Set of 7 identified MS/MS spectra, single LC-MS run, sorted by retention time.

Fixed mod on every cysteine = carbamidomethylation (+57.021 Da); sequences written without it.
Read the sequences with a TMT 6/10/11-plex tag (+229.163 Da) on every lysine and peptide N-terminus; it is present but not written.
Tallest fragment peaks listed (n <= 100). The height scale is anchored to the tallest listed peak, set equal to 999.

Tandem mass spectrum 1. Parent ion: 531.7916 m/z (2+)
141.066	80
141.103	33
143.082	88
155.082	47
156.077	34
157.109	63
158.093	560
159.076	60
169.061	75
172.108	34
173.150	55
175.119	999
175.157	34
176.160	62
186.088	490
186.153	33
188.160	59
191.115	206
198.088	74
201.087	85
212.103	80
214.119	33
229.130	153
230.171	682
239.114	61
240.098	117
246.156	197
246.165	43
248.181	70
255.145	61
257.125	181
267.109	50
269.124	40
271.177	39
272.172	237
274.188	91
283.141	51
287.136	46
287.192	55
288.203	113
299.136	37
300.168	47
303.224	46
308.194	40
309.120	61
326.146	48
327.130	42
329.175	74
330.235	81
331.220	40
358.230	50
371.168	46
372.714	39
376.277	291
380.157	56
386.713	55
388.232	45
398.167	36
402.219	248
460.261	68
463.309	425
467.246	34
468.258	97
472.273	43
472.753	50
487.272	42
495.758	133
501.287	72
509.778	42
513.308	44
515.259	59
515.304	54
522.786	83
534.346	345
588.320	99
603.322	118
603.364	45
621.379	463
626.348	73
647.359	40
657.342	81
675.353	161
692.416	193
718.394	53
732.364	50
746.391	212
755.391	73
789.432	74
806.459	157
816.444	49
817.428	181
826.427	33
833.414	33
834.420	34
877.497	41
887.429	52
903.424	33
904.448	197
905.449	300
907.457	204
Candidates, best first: {"TEQSAAAR": "99%"}
Matched intensity: 36% | Protein: Multivesicular body subunit 12B (Mvb12b, Q6KAU4) | Residues the ladder does not order: none
Fragment ions: y1+ at 175.12 | y2+ at 246.16 | y4+ at 388.23 | y6+ at 603.32 | y7+ at 732.36 | b1+ at 331.22 | b2+ at 460.26 | b3+ at 588.32 | b4+ at 675.35 | b5+ at 746.39 | b6+ at 817.43 | y1-H2O+ at 157.11 | y1-NH3+ at 158.09 | y2-NH3+ at 229.13 | y3-NH3+ at 300.17 | b4-H2O+ at 657.34 | a1+ at 303.22 | a4+ at 647.36 | a5+ at 718.39 | a6+ at 789.43 | parent-H2O++ at 522.79 | int(AAA) at 214.12 | int(QSA-H2O) at 269.12 | int(QSA) at 287.14 | whole tag at 230.17

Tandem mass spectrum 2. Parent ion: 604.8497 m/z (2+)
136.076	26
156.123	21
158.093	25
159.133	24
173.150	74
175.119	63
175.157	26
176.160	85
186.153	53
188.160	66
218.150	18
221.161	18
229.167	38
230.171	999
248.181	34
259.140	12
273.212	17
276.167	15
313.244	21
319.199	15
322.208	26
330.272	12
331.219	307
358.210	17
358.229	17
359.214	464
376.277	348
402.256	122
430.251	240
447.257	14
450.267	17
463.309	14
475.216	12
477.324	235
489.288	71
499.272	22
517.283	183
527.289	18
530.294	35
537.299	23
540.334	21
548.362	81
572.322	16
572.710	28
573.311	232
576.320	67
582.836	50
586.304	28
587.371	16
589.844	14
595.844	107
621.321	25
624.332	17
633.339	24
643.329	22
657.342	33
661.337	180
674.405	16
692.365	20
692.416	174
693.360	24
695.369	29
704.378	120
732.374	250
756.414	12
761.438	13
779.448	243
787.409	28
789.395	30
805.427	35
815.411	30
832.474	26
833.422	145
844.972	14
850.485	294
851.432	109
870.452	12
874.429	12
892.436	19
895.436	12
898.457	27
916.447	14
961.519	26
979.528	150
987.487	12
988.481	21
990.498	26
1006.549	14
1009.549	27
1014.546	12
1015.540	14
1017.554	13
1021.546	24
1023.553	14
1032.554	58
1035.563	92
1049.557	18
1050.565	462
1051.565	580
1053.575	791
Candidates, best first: {"EASSGATK": "99%"}
Matched intensity: 54% | Protein: Collagen alpha-1(VI) chain (Col6a1, Q04857) | Residues the ladder does not order: S4-G5
Fragment ions: y1+ at 376.28 | y2+ at 477.32 | y3+ at 548.36 | y5+ at 692.42 | y6+ at 779.45 | y7+ at 850.49 | b1+ at 359.21 | b2+ at 430.25 | b3+ at 517.28 | b5+ at 661.34 | b6+ at 732.37 | b7+ at 833.42 | y4-H2O+ at 587.37 | y5-H2O+ at 674.41 | y6-H2O+ at 761.44 | y7-H2O+ at 832.47 | b3-H2O+ at 499.27 | b4-H2O+ at 586.30 | b5-H2O+ at 643.33 | b7-H2O+ at 815.41 | a1+ at 331.22 | a2+ at 402.26 | a3+ at 489.29 | a5+ at 633.34 | a6+ at 704.38 | a7+ at 805.43 | parent-H2O++ at 595.84 | whole tag at 230.17

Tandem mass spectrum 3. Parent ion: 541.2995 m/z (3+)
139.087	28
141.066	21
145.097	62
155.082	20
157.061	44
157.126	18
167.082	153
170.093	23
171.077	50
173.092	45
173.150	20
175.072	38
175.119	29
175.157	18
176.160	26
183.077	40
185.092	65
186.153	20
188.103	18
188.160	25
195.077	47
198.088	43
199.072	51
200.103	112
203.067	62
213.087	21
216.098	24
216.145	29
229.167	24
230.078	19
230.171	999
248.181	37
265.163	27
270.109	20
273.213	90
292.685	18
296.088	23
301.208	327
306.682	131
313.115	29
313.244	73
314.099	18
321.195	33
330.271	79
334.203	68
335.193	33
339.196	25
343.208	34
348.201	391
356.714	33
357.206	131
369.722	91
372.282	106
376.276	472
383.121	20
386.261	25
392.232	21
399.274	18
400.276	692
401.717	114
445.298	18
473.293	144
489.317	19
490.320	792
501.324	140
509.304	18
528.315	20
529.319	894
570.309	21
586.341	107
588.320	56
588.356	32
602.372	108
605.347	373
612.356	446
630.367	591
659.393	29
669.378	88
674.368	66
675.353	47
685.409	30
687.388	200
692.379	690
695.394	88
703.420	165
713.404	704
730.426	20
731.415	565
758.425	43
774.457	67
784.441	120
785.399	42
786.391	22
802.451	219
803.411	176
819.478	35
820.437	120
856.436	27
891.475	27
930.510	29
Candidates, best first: {"AVETTAQSDNK": "99%"}
Matched intensity: 77% | Protein: V-type proton ATPase catalytic subunit A (Atp6v1a, P50516) | Residues the ladder does not order: none
Fragment ions: y1+ at 376.28 | y2+ at 490.32 | y3+ at 605.35 | y4+ at 692.38 | y5+ at 820.44 | y6+ at 891.48 | b1+ at 301.21 | b2+ at 400.28 | b3+ at 529.32 | b4+ at 630.37 | b5+ at 731.42 | b6+ at 802.45 | b7+ at 930.51 | y2-NH3+ at 473.29 | y3-NH3+ at 588.32 | y4-H2O+ at 674.37 | y4-NH3+ at 675.35 | y5-NH3+ at 803.41 | y5-H2O++ at 401.72 | b4-H2O+ at 612.36 | b5-H2O+ at 713.40 | b6-H2O+ at 784.44 | a1+ at 273.21 | a2+ at 372.28 | a3+ at 501.32 | a4+ at 602.37 | a5+ at 703.42 | a6+ at 774.46 | int(TA-CO) at 145.10 | int(TA-H2O) at 155.08 | int(TA) at 173.09 | int(SD-CO) at 175.07 | int(QS-CO) at 188.10 | int(QS-H2O) at 198.09 | int(AQ) at 200.10 | int(SD) at 203.07 | int(QS) at 216.10 | int(DN) at 230.08 | whole tag at 230.17

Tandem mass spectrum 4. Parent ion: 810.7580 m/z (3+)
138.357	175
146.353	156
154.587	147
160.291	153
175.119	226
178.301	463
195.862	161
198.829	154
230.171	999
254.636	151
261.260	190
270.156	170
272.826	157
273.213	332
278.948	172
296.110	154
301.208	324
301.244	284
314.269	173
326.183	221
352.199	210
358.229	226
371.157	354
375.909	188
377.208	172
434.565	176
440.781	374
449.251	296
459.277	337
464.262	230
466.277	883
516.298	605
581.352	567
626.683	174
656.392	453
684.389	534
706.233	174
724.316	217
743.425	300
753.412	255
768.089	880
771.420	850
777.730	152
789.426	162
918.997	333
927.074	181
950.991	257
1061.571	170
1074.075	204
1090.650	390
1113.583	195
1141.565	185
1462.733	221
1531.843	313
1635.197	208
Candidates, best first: {"AGTGPASPSADAM[Oxidation]TM[Oxidation]KPPPR": "90%"}
Matched intensity: 46% | Protein: Contactin-2 (Cntn2, Q61330) | Residues the ladder does not order: P5-A6, P8-D11, A12-K16
Fragment ions: y1+ at 175.12 | y4+ at 466.28 | b1+ at 301.21 | b2+ at 358.23 | b3+ at 459.28 | b4+ at 516.30 | b6+ at 684.39 | b7+ at 771.42 | b11+ at 1141.57 | y3-NH3+ at 352.20 | y4-NH3+ at 449.25 | b7-H2O+ at 753.41 | a1+ at 273.21 | a6+ at 656.39 | a7+ at 743.43 | parent-CH4SO+++ at 789.43 | int(PSAD) at 371.16 | whole tag at 230.17

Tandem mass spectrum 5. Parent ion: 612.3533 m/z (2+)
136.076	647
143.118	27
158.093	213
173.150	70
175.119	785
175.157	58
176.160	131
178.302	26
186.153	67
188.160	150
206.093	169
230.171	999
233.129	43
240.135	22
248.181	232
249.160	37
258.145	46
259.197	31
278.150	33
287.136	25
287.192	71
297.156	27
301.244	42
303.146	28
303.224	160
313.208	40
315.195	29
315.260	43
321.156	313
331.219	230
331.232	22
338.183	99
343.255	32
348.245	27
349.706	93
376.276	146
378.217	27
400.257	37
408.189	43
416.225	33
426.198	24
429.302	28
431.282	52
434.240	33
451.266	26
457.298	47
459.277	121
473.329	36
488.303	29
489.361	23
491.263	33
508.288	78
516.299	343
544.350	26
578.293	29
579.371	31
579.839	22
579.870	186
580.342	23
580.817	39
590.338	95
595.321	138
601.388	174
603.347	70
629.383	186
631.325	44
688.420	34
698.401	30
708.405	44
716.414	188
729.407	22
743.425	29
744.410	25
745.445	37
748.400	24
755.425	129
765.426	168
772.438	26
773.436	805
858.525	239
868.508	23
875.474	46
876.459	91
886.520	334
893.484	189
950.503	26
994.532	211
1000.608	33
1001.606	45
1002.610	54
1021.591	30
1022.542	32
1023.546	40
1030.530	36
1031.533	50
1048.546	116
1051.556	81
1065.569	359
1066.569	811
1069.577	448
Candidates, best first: {"TQGLSGLYR": "99%"}
Matched intensity: 59% | Protein: Mitochondrial glutamate carrier 2 (Slc25a18, Q9DB41) | Residues the ladder does not order: none
Fragment ions: y1+ at 175.12 | y2+ at 338.18 | y3+ at 451.27 | y4+ at 508.29 | y5+ at 595.32 | y6+ at 708.41 | y7+ at 765.43 | y8+ at 893.48 | b1+ at 331.22 | b2+ at 459.28 | b3+ at 516.30 | b4+ at 629.38 | b5+ at 716.41 | b6+ at 773.44 | b7+ at 886.52 | y1-NH3+ at 158.09 | y2-NH3+ at 321.16 | y3-NH3+ at 434.24 | y4-NH3+ at 491.26 | y5-NH3+ at 578.29 | y7-NH3+ at 748.40 | y8-H2O+ at 875.47 | y8-NH3+ at 876.46 | b5-H2O+ at 698.40 | b6-H2O+ at 755.43 | b7-H2O+ at 868.51 | a1+ at 303.22 | a2+ at 431.28 | a3+ at 488.30 | a4+ at 601.39 | a5+ at 688.42 | a6+ at 745.45 | a7+ at 858.53 | parent-H2O++ at 603.35 | int(GLS-H2O) at 240.14 | int(GLS) at 258.15 | immonium Y at 136.08 | whole tag at 230.17

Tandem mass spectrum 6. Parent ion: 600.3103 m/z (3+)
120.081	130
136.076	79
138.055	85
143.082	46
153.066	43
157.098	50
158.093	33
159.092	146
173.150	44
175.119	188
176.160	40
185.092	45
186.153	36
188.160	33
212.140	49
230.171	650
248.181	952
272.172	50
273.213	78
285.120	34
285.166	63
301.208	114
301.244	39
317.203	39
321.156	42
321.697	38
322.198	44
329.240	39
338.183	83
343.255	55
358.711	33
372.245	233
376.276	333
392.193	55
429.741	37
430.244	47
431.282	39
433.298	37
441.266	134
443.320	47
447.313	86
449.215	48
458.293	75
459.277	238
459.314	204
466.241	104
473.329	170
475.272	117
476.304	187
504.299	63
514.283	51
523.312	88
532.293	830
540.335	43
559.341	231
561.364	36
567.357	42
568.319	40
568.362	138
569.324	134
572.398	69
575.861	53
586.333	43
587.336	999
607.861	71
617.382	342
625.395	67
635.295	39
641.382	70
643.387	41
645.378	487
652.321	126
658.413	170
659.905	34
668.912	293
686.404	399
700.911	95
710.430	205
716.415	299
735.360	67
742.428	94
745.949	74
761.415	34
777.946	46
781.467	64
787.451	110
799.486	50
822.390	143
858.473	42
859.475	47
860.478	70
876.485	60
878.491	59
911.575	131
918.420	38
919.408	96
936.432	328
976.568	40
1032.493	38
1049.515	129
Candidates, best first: {"AASQVLNSM[Oxidation]WQYR": "99%"}
Matched intensity: 39% | Protein: Catenin delta-2 (Ctnnd2, O35927) | Residues the ladder does not order: N7-M9
Fragment ions: y1+ at 175.12 | y2+ at 338.18 | y3+ at 466.24 | y4+ at 652.32 | b1+ at 301.21 | b2+ at 372.25 | b3+ at 459.28 | b4+ at 587.34 | b5+ at 686.40 | b6+ at 799.49 | y1-NH3+ at 158.09 | y2-NH3+ at 321.16 | y3-NH3+ at 449.22 | y4-NH3+ at 635.30 | y5-CH4SO+ at 735.36 | y6-CH4SO+ at 822.39 | y7-CH4SO+ at 936.43 | y8-CH4SO+ at 1049.52 | b3-H2O+ at 441.27 | b4-H2O+ at 569.32 | a1+ at 273.21 | a3+ at 431.28 | a4+ at 559.34 | a5+ at 658.41 | immonium Y at 136.08 | immonium W at 159.09 | whole tag at 230.17

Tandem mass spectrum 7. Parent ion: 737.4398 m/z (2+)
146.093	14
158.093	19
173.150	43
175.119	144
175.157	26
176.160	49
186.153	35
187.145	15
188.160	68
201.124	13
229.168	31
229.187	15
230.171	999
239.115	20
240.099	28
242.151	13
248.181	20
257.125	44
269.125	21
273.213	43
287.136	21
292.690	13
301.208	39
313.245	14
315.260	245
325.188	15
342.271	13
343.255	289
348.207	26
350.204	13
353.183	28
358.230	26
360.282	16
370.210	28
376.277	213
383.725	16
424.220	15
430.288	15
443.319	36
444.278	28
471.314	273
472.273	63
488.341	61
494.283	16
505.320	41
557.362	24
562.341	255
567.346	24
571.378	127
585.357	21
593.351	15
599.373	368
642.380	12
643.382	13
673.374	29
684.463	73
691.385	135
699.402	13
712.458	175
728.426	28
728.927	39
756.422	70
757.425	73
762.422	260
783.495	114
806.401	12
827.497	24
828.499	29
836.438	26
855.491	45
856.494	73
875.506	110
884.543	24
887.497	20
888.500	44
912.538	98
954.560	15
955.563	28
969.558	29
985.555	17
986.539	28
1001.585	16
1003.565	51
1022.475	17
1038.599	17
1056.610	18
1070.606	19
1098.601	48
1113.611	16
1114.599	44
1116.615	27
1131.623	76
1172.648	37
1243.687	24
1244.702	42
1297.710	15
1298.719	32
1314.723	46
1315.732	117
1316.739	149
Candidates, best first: {"IQQIAEGEK": "99%"}
Matched intensity: 66% | Protein: Flotillin-2 (Flot2, Q60634) | Residues the ladder does not order: none
Fragment ions: y1+ at 376.28 | y2+ at 505.32 | y3+ at 562.34 | y4+ at 691.39 | y5+ at 762.42 | y6+ at 875.51 | y7+ at 1003.57 | y8+ at 1131.62 | b1+ at 343.26 | b2+ at 471.31 | b3+ at 599.37 | b4+ at 712.46 | b5+ at 783.50 | b6+ at 912.54 | b7+ at 969.56 | b8+ at 1098.60 | y4-H2O+ at 673.37 | y7-H2O+ at 985.56 | y7-NH3+ at 986.54 | y8-H2O+ at 1113.61 | y8-NH3+ at 1114.60 | a1+ at 315.26 | a2+ at 443.32 | a3+ at 571.38 | a4+ at 684.46 | a6+ at 884.54 | a8+ at 1070.61 | parent-NH3++ at 728.93 | int(QI) at 242.15 | int(QQ) at 257.13 | int(QQI) at 370.21 | whole tag at 230.17
Probably mixed in: AGNLGGGVVTIER/2 at m/z 736.43, with y1+ at 175.12 | b2+ at 358.23 | b3+ at 472.27 | b4+ at 585.36 | b5+ at 642.38 | b6+ at 699.40 | b7+ at 756.42 | b8+ at 855.49 | y9+ at 887.50 | b9+ at 954.56

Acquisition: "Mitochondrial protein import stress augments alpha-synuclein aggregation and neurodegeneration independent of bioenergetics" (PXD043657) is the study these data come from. Sample: Mus musculus. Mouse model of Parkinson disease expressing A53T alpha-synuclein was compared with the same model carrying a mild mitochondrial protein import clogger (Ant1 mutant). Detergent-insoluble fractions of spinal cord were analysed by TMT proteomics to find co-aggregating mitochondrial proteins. Conditions of this sample: material: spinal cord, Triton X-100 insoluble fraction; extract: 0.5% Triton X-100 insoluble fraction. Proteolytic enzyme: trypsin. What were the spectra measured on? Orbitrap Fusion Lumos.